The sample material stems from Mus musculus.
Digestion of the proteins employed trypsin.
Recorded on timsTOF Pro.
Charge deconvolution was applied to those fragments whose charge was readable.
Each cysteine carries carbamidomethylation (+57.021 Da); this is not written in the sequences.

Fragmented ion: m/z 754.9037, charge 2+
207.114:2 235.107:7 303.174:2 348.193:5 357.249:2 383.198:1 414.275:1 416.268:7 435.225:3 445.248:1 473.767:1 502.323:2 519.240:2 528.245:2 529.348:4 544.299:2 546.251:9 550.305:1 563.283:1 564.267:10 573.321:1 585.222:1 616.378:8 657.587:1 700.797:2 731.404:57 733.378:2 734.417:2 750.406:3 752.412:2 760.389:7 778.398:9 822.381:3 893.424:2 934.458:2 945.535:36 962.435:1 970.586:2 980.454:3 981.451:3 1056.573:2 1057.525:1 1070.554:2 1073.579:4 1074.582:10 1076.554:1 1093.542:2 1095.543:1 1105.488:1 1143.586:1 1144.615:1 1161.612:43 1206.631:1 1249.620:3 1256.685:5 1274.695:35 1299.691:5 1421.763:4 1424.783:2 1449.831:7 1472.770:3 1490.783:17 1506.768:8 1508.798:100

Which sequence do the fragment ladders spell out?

Precursor m/z 754.9037, charge 2+, neutral mass 1507.793 Da.

The y ions, taken from the C-terminus, build up from water plus a proton (19.018):
y2 303.174: +284.156 = a gap (could be Q + R, in either order)
y4 529.348: +226.174 = possibly L/I + L/I
y5 616.378: +87.030 = S
y6 731.404: +115.026 = D
y? 945.535: +214.131 = a gap (could be L/I + T, in either order)
y? 1074.582: +129.047 = E
y? 1161.612: +87.030 = S
y? 1274.695: +113.083 = L/I
y? 1421.763: +147.068 = F
From the last y ion up to MH+: 87.04 = S

b ions, from the N-terminus, starting at a proton (1.007):
b2 235.107: +234.100 = a gap (could be A + Y, or F + S, or H + P, in either order)
b3 348.193: +113.086 = L/I
b4 435.225: +87.032 = S
b5 564.267: +129.042 = E
b? 778.398: +214.131 = a gap (could be L/I + T, in either order)
b? 893.424: +115.026 = D
b? 980.454: +87.030 = S
b? 1093.542: +113.088 = L/I
b? 1206.631: +113.089 = L/I
Last b -> MH+ - H2O (whole peptide): 284.16 = a gap (could be Q + R, in either order)

Combined: SFLSE<gap 214.131>DSLL<gap 284.156>. These steps give only the mass of each gap. L is written for L/I.

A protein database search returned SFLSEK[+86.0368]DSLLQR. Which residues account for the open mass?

Gap 214.131 -> K[+86.0368] (214.132)
Gap 284.156 -> QR (284.160)
The whole peptide comes to 1507.788 Da, against 1507.793 measured.

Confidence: 90%
Interpreted peaks:
207.114: a2
235.107: b2
303.174: y2
348.193: b3
435.225: b4
529.348: y4
544.299: LSEK[+86.0368] internal
546.251: b5-18
564.267: b5
616.378: y5
731.404: y6
750.406: a6
760.389: b6-18
778.398: b6
893.424: b7
945.535: y7
980.454: b8
981.451: b8 M+1
1056.573: y8-18
1074.582: y8
1093.542: b9
1161.612: y9
1206.631: b10
1256.685: y10-18
1274.695: y10
1421.763: y11
1508.798: precursor